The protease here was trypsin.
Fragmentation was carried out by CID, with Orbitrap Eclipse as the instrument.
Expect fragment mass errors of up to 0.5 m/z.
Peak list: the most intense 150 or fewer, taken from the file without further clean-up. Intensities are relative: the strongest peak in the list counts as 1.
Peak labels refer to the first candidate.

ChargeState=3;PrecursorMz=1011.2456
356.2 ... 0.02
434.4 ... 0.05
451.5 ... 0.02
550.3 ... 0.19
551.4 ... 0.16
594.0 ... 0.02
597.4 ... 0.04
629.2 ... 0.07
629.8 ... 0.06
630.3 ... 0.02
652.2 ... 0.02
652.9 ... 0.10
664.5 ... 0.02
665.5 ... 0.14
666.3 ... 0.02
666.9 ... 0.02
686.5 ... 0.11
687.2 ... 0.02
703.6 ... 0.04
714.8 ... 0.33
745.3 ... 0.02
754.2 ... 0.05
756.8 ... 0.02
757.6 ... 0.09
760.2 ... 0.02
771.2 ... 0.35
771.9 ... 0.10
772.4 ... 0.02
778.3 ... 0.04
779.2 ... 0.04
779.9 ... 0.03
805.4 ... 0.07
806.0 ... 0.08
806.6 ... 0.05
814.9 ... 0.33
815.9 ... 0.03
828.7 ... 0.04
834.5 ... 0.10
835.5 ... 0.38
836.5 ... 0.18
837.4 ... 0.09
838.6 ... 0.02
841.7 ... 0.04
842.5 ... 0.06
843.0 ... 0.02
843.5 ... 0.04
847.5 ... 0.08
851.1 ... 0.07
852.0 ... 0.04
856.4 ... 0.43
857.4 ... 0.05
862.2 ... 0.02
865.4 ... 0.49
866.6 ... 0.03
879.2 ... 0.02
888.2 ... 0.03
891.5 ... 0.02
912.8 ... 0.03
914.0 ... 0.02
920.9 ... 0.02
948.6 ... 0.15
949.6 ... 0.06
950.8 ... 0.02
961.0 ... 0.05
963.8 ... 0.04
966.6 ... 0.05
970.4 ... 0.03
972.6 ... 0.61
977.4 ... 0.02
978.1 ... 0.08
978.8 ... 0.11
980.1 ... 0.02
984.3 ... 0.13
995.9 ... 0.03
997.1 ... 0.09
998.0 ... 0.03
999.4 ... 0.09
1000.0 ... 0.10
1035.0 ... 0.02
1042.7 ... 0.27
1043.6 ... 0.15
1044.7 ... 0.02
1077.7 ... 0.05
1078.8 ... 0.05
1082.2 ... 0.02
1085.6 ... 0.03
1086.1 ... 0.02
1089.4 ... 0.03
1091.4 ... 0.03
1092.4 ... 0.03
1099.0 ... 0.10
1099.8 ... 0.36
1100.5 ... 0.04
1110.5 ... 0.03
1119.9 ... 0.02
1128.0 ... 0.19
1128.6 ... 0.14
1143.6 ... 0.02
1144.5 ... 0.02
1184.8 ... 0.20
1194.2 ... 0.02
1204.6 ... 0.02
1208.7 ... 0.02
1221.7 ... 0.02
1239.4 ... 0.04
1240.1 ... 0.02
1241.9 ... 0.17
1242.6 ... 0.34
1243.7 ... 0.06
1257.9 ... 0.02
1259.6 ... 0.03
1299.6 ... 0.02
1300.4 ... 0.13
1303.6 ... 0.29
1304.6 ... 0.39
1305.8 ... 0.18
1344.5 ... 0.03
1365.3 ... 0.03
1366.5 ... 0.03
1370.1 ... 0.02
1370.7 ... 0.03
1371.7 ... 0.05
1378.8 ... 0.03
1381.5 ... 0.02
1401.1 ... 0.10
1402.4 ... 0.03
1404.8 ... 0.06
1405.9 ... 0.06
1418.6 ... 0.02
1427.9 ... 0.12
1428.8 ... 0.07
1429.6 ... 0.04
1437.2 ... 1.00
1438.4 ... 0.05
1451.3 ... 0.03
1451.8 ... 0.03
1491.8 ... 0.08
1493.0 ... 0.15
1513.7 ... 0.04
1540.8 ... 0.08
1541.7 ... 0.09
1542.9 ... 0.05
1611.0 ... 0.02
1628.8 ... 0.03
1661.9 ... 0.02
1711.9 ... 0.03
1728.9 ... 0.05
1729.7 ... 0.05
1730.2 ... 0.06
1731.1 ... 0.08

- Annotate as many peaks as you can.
  550.3: y2 | 665.5: y3 | 666.3: y3 13C | 714.8: b10++ | 771.2: b11++ | 814.9: b12++ | 835.5: y5 | 836.5: y5 13C | 865.4: b13++ | 948.6: y6 | 949.6: y6 13C | 972.6: b21+++ | 978.1: b15++ | 1042.7: b16++ | 1077.7: y7 | 1099.0: b17++ | 1128.0: b18++ | 1128.6: b7 | 1241.9: b20++ | 1303.6: y9 | 1370.7: b9 | 1404.8: y10 | 1405.9: y10 13C | 1427.9: b10 | 1428.8: b10 13C | 1491.8: y11 | 1540.8: b11 | 1661.9: y13 | 1728.9: b13 | 1729.7: b13 13C

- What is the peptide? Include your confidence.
  [TMTpro]-ELRPTLNELGISTPEELGLDK[TMTpro]V (99%)